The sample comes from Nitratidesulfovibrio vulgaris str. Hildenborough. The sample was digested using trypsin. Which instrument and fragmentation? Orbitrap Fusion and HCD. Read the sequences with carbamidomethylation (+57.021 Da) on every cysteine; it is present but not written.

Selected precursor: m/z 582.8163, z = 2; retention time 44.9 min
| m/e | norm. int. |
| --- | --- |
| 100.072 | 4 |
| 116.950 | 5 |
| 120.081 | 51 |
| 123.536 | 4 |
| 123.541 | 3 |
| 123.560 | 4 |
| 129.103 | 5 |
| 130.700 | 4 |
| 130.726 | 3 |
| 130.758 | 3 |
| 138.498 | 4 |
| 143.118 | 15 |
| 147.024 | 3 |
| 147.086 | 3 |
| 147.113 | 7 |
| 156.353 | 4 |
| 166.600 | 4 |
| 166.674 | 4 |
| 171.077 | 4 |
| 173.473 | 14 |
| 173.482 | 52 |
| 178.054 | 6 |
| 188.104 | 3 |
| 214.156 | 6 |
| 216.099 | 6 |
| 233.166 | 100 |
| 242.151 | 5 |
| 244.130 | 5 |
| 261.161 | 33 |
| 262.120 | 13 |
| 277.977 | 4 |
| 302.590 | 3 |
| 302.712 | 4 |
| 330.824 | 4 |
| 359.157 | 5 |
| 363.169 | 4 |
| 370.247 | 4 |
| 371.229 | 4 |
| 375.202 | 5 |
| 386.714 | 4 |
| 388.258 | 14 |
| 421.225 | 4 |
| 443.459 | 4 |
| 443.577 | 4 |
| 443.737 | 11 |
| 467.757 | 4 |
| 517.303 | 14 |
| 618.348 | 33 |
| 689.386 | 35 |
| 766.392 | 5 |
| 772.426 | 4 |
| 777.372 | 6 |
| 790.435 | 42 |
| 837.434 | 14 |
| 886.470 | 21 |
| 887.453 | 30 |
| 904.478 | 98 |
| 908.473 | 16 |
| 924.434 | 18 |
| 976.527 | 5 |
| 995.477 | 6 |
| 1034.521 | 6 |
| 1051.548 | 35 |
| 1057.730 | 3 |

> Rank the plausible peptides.
IFNTATEQIK (prob. 99%)

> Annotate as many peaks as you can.
m/z 120.081: F immonium
m/z 129.103: y1-H2O
m/z 147.113: y1
m/z 188.104: int NT-CO
m/z 214.156: int QI-CO
m/z 216.099: int NT
m/z 233.166: a2
m/z 242.151: int QI
m/z 261.161: b2
m/z 262.120: int FN
m/z 359.157: int TEQ
m/z 363.169: int FNT
m/z 370.247: y3-H2O
m/z 371.229: y3-NH3
m/z 375.202: b3
m/z 386.714: y7-H2O^2
m/z 388.258: y3
m/z 443.737: y8-H2O^2
m/z 517.303: y4
m/z 618.348: y5
m/z 689.386: y6
m/z 772.426: y7-H2O
m/z 790.435: y7
m/z 886.470: y8-H2O
m/z 887.453: y8-NH3
m/z 904.478: y8
m/z 1034.521: y9-NH3
m/z 1051.548: y9

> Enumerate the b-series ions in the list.
b2 and b3.